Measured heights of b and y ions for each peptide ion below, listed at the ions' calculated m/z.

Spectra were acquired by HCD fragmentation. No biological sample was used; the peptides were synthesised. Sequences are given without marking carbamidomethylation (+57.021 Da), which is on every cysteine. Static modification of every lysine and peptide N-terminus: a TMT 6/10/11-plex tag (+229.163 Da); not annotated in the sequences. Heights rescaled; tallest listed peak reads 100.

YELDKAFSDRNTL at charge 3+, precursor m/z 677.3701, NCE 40
132.102 14 y1; 233.150 15 y2; 393.234 52 b1; 503.294 98 y4; 522.276 72 b2;
554.326 49 b5 2+; 589.845 55 b6 2+; 618.321 6 y5; 635.360 16 b3; 640.862 53 y9 2+;
663.379 28 b7 2+; 698.375 13 y10 2+; 705.353 15 y6; 706.895 13 b8 2+; 750.387 100 b4;
754.917 9 y11 2+; 764.408 58 b9 2+; 819.438 10 y12 2+; 852.421 10 y7; 923.458 17 y8

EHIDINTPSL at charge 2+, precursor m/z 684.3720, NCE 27
219.134 6 y2; 316.187 100 y3; 417.234 15 y4; 419.237 5 b5 2+; 476.258 29 b6 2+;
496.272 6 b2; 505.269 3 y9 2+; 526.782 34 b7 2+; 575.309 6 b8 2+; 609.356 9 b3;
618.825 17 b9 2+; 724.383 13 b4; 837.467 14 b5; 951.510 17 b6; 1052.557 47 b7

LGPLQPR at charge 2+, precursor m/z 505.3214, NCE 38
175.119 31 y1; 272.172 61 y2; 343.254 65 b1; 400.230 6 y3; 400.276 100 b2;
497.328 11 b3; 513.314 4 y4; 610.413 89 b4; 667.389 95 y6; 738.471 79 b5

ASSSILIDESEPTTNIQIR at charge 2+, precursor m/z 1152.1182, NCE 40
175.119 37 y1; 288.203 8 y2; 301.207 40 b1; 388.239 30 b2; 416.262 10 y3;
475.271 37 b3; 529.346 9 y4; 562.303 100 b4; 643.389 9 y5; 675.387 79 b5;
744.436 9 y6; 788.472 69 b6; 845.484 3 y7; 901.556 22 b7; 942.537 75 y8;
1016.583 34 b8; 1071.579 7 y9; 1145.625 12 b9; 1158.611 23 y10; 1232.657 8 b10;
1287.654 52 y11; 1361.700 14 b11; 1402.681 22 y12; 1515.765 17 y13; 1628.849 15 y14;
1741.933 4 y15; 1828.965 3 y16; 1915.997 2 y17

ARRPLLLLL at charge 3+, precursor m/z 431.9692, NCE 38
132.102 28 y1; 245.186 10 y2; 301.207 3 b1; 307.208 7 b3 2+; 355.735 2 b4 2+;
412.277 32 b5 2+; 457.308 1 b2; 468.819 100 b6 2+; 525.361 76 b7 2+; 581.903 10 b8 2+;
613.410 1 b3; 823.546 1 b5; 936.630 4 b6; 1049.714 1 b7

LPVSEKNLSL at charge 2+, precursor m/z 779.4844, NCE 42
219.134 2 y2; 343.254 100 b1; 440.307 8 b2; 539.375 8 b3; 556.858 4 b6 2+;
613.879 9 b7 2+; 626.407 4 b4; 670.421 2 b8 2+; 713.937 2 b9 2+; 755.450 6 b5;
803.519 10 y5; 932.561 4 y6; 1019.593 10 y7; 1118.662 3 y8; 1215.715 26 y9

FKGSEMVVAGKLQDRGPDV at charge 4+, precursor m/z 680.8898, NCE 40
118.086 4 y1; 330.166 8 y3; 367.752 9 b2 2+; 377.239 15 b1; 387.187 6 y4;
396.263 7 b3 2+; 439.779 18 b4 2+; 504.300 92 b5 2+; 528.309 3 y13 3+; 543.289 47 y5;
569.820 100 b6 2+; 608.034 17 b11 3+; 619.354 78 b7 2+; 628.862 3 y9 2+; 645.728 12 b12 3+;
657.372 6 y10 2+; 668.889 36 b8 2+; 688.415 11 b13 3+; 692.891 12 y11 2+; 704.407 14 b9 2+;
726.757 22 b14 3+; 732.918 4 b10 2+; 742.425 13 y12 2+; 782.107 4 y18 3+; 786.374 7 y7;
791.959 4 y13 2+; 857.480 9 y14 2+; 899.458 10 y8; 994.028 3 y17 2+; 1007.593 4 b5;
1138.633 8 b6; 1237.702 7 b7; 1313.737 5 y10; 1384.775 6 y11

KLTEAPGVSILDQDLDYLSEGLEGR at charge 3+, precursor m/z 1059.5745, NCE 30
175.119 2 y1; 232.140 17 y2; 294.218 1 b1 2+; 350.760 1 b2 2+; 361.183 11 y3;
401.284 3 b3 2+; 465.805 22 b4 2+; 474.267 3 y4; 501.323 39 b5 2+; 531.289 27 y5;
549.850 6 b6 2+; 578.361 31 b7 2+; 587.428 5 b1; 627.895 65 b8 2+; 660.331 12 y6;
671.411 100 b9 2+; 700.512 3 b2; 727.953 60 b10 2+; 747.363 47 y7; 747.857 1 y13 2+;
784.495 49 b11 2+; 801.560 3 b3; 842.008 70 b12 2+; 860.447 32 y8; 861.913 1 y15 2+;
906.038 22 b13 2+; 930.602 17 b4; 963.551 54 b14 2+; 1001.640 48 b5; 1020.093 17 b15 2+;
1023.511 44 y9; 1077.607 45 b16 2+; 1088.542 14 y20 2+; 1124.061 1 y21 2+; 1138.537 42 y10;
1155.714 6 b7; 1159.138 20 b17 2+; 1215.680 14 b18 2+; 1251.622 30 y11; 1254.782 18 b8;
1259.196 4 b19 2+; 1323.718 5 b20 2+; 1341.814 9 b9; 1352.228 2 b21 2+; 1366.649 28 y12;
1408.770 1 b22 2+; 1454.898 9 b10; 1473.292 2 b23 2+; 1494.707 19 y13; 1501.802 1 b24 2+;
1567.982 3 b11; 1609.734 32 y14; 1683.009 3 b12; 1722.818 18 y15; 1835.902 3 y16;
1922.934 4 y17

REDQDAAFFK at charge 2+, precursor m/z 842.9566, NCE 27
376.276 30 y1; 386.271 11 b1; 515.314 9 b2; 523.344 14 y2; 630.341 76 b3;
655.322 3 b9 2+; 670.413 11 y3; 741.450 7 y4; 758.399 5 b4; 812.487 100 y5;
873.426 99 b5; 944.464 4 b6; 1015.501 5 b7; 1055.572 39 y7; 1162.569 5 b8;
1299.642 4 y9; 1309.637 6 b9

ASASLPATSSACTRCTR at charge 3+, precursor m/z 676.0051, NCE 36
175.119 51 y1; 301.207 21 b1; 347.177 7 y5 2+; 388.239 12 b2; 436.197 9 y3;
459.276 12 b3; 506.227 7 y8 2+; 546.308 60 b4; 549.743 5 y9 2+; 659.393 100 b5;
684.311 28 y12 2+; 740.853 9 y13 2+; 784.369 9 y14 2+; 795.909 9 b14 2+; 819.888 12 y15 2+;
827.482 16 b7; 863.404 42 y16 2+; 926.448 26 b16 2+; 928.530 5 b8; 1367.615 9 y12

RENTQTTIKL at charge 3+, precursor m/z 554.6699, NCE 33
132.102 8 y1; 193.639 5 b1 2+; 258.161 15 b2 2+; 315.182 11 b3 2+; 365.706 19 b4 2+;
429.735 53 b5 2+; 480.259 40 b6 2+; 489.360 100 y2; 515.314 6 b2; 530.783 51 b7 2+;
587.325 27 b8 2+; 602.444 52 y3; 629.357 4 b3; 703.492 43 y4; 730.405 4 b4;
804.539 39 y5; 858.463 9 b5; 932.598 6 y6; 959.511 4 b6; 1033.646 5 y7;
1060.558 6 b7